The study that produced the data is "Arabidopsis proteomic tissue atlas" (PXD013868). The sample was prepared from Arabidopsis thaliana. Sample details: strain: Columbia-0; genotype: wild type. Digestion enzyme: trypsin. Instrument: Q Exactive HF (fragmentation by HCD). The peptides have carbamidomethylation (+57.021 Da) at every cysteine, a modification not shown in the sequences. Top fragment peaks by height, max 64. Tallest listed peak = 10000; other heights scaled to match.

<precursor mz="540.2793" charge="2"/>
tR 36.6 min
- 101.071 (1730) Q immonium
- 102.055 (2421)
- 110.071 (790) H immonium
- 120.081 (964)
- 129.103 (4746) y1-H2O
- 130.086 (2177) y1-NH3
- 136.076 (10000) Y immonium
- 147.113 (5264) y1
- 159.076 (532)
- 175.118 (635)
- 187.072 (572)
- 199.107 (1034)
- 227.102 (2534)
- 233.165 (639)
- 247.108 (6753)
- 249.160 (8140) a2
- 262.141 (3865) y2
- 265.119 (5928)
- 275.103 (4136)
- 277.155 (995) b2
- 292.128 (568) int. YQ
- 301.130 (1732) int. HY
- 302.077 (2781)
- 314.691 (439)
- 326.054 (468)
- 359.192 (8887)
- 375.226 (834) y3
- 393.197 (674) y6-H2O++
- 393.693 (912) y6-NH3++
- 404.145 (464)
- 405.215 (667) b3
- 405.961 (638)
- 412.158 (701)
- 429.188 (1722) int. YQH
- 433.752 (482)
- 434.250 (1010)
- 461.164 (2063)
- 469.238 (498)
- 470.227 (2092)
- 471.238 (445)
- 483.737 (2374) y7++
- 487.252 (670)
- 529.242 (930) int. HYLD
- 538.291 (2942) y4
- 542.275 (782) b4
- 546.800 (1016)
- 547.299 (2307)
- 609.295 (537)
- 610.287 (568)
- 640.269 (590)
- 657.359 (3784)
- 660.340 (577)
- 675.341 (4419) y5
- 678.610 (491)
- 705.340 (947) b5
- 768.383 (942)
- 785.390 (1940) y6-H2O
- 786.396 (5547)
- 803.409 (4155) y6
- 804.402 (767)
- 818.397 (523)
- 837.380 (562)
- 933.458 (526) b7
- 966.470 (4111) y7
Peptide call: IYQHYLDK (prob. 0.99)
Chemical formula: C51H74N12O14
Precursor mass error: -0.6 ppm
Bonds covered: 7 of 7
Protein: Protein RER1A (RER1A, O48670)
Observed mass: 1078.544 Da
Order not shown by the fragments: none